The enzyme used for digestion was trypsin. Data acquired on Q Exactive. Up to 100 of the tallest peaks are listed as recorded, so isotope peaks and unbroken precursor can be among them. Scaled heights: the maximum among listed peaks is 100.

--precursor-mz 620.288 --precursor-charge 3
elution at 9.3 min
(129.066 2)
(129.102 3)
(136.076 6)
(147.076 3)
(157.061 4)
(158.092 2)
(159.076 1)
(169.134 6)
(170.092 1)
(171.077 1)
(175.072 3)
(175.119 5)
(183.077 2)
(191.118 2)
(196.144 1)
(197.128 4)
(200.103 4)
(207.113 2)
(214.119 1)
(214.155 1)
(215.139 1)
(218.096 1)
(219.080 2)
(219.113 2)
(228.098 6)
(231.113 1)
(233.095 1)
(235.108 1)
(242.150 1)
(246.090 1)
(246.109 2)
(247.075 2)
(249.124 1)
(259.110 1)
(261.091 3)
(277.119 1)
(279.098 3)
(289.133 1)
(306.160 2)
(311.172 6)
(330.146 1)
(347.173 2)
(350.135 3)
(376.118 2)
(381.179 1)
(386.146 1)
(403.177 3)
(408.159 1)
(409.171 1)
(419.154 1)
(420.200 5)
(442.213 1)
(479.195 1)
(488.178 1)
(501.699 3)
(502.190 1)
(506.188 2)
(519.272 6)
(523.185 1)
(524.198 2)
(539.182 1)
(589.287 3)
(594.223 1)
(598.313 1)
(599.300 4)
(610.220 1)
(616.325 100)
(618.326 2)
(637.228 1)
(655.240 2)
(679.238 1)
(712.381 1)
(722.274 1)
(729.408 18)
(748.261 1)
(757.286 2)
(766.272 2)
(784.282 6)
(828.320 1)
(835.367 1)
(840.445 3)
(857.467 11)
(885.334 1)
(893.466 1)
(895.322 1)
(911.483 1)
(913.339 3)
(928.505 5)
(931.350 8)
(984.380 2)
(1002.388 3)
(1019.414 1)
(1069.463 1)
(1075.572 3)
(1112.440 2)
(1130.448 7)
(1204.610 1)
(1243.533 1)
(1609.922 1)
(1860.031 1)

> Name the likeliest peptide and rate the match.
SSAYDMEFAQLPVNMR
Est. probability: 99%

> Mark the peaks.
Imm-Y	136.076
a2	147.076
b2-H2O	157.061
y1-NH3	158.092
SA internal	159.076
PV-CO internal	169.134
b2	175.072
y1	175.119
FA-CO internal	191.118
PV internal	197.128
AQ internal	200.103
AY-CO internal	207.113
VN internal	214.119
QL-CO internal	214.155
NM-CO internal	218.096
DM-CO internal	219.080
FA internal	219.113
b3-H2O	228.098
ME-CO internal	233.095
AY internal	235.108
QL internal	242.150
NM internal	246.090
b3	246.109
DM internal	247.075
EF-CO internal	249.124
EF-H2O internal	259.110
ME internal	261.091
EF internal	277.119
YD internal	279.098
y2-NH3	289.133
y2	306.160
PVN internal	311.172
FAQ internal	347.173
AYD internal	350.135
DME internal	376.118
a4	381.179
y3-NH3	403.177
MEF internal	408.159
b4	409.171
y3	420.200
PVNM internal	442.213
MEFA internal	479.195
b5-H2O	506.188
y4	519.272
DMEF internal	523.185
b5	524.198
YDME internal	539.182
y5-NH3	599.300
y5	616.325
b6-H2O	637.228
b6	655.240
y6-NH3	712.381
y6	729.408
b7-H2O	766.272
b7	784.282
y7-NH3	840.445
y7	857.467
y8-NH3	911.483
b8-H2O	913.339
y8	928.505
b8	931.350
b9-H2O	984.380
b9	1002.388
y9	1075.572
b10-H2O	1112.440
b10	1130.448
y10	1204.610
b11	1243.533

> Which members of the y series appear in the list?
y1, y2, y3, y4, y5, y6, y7, y8, y9 and y10.

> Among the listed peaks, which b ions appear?
b2, b3, b4, b5, b6, b7, b8, b9, b10 and b11.

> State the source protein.
Structural polyprotein (P03316, Sindbis virus), residues 159 to 174 (not unique: other genes encoding it, 164).